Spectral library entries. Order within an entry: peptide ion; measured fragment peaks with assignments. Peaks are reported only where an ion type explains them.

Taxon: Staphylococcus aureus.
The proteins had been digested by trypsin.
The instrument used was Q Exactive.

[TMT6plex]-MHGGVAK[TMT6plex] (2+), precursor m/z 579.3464
110.072 131 H immonium
230.170 999 intact tag
333.216 189 a1
361.211 405 b1
376.276 746 y1
430.286 39 y2-NH3
447.313 174 y2
570.336 53 precursor-H2O 2+
660.424 30 y5
797.483 28 y6
Probability: 0.95

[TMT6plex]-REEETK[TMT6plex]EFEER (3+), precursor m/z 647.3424
112.087 118 R-NH3 immonium
175.119 905 y1
230.170 295 intact tag
304.161 999 y2
386.271 115 b1
580.272 191 y4
641.338 255 precursor-H2O 3+
644.357 111 b3
773.399 120 b4
1167.621 169 y7
1296.662 97 y8
1332.752 97 a7
1343.719 111 b7-NH3
1360.746 302 b7
1425.707 92 y9
1507.815 172 b8
1536.737 86 y10-H2O
1554.747 177 y10
1608.866 309 a9
1619.831 198 b9-NH3
1636.857 781 b9
1737.904 174 a10
1765.895 109 b10
Probability: 0.99

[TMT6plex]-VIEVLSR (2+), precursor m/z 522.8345
112.087 118 R-NH3 immonium
158.092 219 y1-NH3
175.119 683 y1
230.170 663 intact tag
243.134 93 int. IE
245.124 242 y2-NH3
262.151 87 y2
301.244 257 a1
329.238 375 b1
342.202 125 int. IEV
358.208 111 y3-NH3
375.235 61 y3
442.323 221 b2
543.370 87 a3
571.365 999 b3
603.346 134 y5
642.438 103 a4
670.433 920 b4
716.430 445 y6
783.517 319 b5
870.542 79 b6
Probability: 0.99